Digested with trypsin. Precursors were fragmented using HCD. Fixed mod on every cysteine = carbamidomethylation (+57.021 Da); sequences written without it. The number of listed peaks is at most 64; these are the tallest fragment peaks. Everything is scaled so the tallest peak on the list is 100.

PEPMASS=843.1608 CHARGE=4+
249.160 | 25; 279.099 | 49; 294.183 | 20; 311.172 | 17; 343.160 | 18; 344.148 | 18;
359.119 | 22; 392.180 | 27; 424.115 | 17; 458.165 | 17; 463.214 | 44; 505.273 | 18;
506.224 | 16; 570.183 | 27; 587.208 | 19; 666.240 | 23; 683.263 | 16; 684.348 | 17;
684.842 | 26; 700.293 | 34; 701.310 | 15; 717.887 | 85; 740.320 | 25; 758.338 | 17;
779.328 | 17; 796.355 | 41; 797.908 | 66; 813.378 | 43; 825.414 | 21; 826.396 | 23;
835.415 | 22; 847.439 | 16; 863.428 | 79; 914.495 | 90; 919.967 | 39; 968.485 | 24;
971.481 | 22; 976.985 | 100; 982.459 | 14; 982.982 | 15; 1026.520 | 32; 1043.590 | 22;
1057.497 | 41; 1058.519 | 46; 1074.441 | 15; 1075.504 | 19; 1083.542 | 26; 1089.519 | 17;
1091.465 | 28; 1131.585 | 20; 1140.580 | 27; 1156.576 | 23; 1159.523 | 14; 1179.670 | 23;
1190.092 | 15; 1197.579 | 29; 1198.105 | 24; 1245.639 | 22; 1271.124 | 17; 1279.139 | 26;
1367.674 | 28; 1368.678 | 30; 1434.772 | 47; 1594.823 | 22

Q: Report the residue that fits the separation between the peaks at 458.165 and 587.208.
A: The gap equals 129.043 and corresponds to glutamate (E), which has a residue mass of 129.043.

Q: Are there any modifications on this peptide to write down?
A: Negative.

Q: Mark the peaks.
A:
ion	m/z
y4	463.214
y8	914.495
y10 +HK	1179.670
y13 +PSA	1434.772
y13^2+	717.887
y14 +C	1594.823
y14^2+	797.908
y15^2+ +M	863.428
y16^2+ +L	919.967
y17^2+ +N	976.985
y18^2+ +V	1026.520
y19^2+ +N	1083.542
y21^2+ +DL	1197.579
y22^2+ +Y	1279.139
y25^3+ +ELI	971.481
b4	458.165
b5 +E	587.208
b6 +L	700.293
b7 +I	813.378
b9 +YD	1091.465
y17-NH3^2+	968.485
y20-NH3^2+	1131.585
b5-NH3	570.183
b6-NH3	683.263
b7-NH3	796.355
b9-NH3	1074.441
internal-YD	279.099
internal-DLN	343.160
internal-NDE	359.119
internal-IYD	392.180
internal-YDLN	506.224

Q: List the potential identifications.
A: NNNDELIYDLNVNLMCPSAHKPQIISNDK
Match confidence: almost certain, 99%

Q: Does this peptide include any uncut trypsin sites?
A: No, none.

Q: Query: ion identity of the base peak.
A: The ion observed at m/z 976.985 is y17^2+. It represents the last 17 residues (NLMCPSAHKPQIISNDK), charge 2+.